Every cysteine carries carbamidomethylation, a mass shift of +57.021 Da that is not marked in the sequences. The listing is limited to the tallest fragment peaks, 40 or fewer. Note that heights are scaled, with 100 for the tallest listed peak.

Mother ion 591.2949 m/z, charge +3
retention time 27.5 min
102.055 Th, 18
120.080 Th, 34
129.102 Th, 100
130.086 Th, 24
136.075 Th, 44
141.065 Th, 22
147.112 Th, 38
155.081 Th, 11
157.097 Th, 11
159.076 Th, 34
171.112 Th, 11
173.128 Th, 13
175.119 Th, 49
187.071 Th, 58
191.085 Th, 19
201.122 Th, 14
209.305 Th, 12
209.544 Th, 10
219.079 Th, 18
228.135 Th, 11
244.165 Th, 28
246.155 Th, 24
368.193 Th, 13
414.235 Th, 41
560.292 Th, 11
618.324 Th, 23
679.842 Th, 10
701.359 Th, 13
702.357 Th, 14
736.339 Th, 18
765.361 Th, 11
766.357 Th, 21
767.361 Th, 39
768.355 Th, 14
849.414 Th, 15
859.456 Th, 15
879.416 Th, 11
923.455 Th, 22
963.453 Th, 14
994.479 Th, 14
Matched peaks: y(1)+ +R 175.119, y(5)+ 736.339, y(6)+ +L 849.414, b(2)++ +KK 129.102, b(8)+ 923.455, b(3)-NH3++ 171.112, imm. E 102.055, imm. Y 136.075
Match: KKTEGTYDLPYWDR, 0.45; alternatively QAGVMGFPGPKGAAGEP[+15.9949]GK, 0.05; alternatively QAGVMGFP[+15.9949]GPKGAAGEPGK, 0.05

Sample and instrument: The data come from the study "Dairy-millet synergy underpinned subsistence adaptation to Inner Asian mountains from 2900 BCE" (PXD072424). The sample material stems from Homo sapiens. Experimental condition: material: dental calculus; extract: EDTA demineralization, FASP tryptic digest. The protease here was trypsin. Measured on Q Exactive HF.